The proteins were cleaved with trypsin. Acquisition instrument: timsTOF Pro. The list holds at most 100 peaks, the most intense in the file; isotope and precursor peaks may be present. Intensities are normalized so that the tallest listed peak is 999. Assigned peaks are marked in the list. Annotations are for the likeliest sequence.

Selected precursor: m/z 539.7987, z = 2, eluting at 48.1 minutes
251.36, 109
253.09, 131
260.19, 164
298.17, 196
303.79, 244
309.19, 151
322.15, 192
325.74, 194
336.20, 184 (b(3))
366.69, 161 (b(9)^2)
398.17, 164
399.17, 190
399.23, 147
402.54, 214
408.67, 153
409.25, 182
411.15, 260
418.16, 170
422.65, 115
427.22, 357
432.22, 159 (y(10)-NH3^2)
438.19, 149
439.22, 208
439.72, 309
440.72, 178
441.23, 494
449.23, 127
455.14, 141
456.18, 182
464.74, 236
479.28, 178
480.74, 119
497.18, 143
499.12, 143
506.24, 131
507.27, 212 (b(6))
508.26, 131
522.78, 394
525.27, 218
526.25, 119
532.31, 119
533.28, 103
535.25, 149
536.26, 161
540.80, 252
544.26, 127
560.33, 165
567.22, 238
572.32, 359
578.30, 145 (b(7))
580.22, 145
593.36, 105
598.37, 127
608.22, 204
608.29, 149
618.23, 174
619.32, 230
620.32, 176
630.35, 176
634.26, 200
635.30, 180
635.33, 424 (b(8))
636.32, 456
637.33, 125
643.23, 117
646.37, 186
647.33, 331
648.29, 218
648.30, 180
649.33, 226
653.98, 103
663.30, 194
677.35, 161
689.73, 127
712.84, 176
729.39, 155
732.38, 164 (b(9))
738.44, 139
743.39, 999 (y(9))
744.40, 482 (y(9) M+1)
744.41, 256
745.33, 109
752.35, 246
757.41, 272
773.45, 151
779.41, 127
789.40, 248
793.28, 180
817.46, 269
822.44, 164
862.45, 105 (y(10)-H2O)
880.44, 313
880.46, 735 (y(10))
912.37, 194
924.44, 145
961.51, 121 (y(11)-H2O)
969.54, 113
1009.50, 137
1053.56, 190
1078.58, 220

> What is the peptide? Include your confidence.
VVHGGGAGPISK [99%]

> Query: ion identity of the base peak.
Ion: y(9). m/z: 743.39. Corresponds to the last 9 residues (GGGAGPISK), charge 1+.